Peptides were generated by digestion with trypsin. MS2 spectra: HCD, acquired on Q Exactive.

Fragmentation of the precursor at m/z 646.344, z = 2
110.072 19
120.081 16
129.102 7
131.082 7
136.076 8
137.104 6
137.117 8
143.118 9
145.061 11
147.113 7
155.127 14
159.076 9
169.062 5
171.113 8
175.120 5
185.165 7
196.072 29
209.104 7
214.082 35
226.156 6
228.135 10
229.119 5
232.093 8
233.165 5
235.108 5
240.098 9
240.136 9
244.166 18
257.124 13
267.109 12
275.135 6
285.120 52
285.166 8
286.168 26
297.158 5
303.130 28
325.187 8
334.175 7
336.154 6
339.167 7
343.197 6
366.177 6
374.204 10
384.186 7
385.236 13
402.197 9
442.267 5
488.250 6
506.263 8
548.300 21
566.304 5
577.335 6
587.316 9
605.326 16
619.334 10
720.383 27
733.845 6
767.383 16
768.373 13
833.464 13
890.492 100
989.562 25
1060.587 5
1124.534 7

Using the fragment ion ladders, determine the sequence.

Precursor record: m/z 646.344 | charge 2+ | neutral mass 1290.673 Da.

The y-ion series, read from the C-terminus, with a start of 19.018 (water plus a proton):
y1 155.127: +136.109 = K(+8.01)
y2 286.168: +131.041 = M
y3 385.236: +99.068 = V
y4 548.300: +163.064 = Y
y5 619.334: +71.034 = A
y6 720.383: +101.049 = T
y7 833.464: +113.081 = L/I
y8 890.492: +57.028 = G
y9 989.562: +99.070 = V
y10 1060.587: +71.025 = A
Delta (MH+ - last y): 231.09 = a gap that may be C + K (this step gives no order)

b series read N-terminus first; origin at a proton (1.007):
b2 145.061: +144.054 = a gap that may be G + S (this step gives no order)
b3 232.093: +87.032 = S
b4 303.130: +71.037 = A
b5 402.197: +99.067 = V

Result: <gap 144.054>SAVGLTAYVMK(+8), incomplete where a mass is shown. Any L could be I.

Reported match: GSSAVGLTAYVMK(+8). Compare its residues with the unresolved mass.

Gap 144.054 -> GS (144.053)
Whole peptide: calculated 1290.673 Da, measured 1290.673.

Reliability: 0.99
Labelled peaks: 155.127 y1 | 286.168 y2 | 385.236 y3 | 548.300 y4 | 619.334 y5 | 720.383 y6 | 833.464 y7 | 890.492 y8 | 989.562 y9 | 1060.587 y10 | 145.061 b2 | 232.093 b3 | 303.130 b4 | 402.197 b5 | 137.117 y1-H2O | 214.082 b3-H2O | 285.120 b4-H2O | 384.186 b5-H2O | 275.135 a4 | 374.204 a5 | 131.082 internal SA-CO | 143.118 internal AV-CO | 159.076 internal SA | 171.113 internal AV | 228.135 internal AVG | 235.108 internal AY | 334.175 internal AYV | 336.154 internal TAY | 343.197 internal GLTA | 136.076 Imm-Y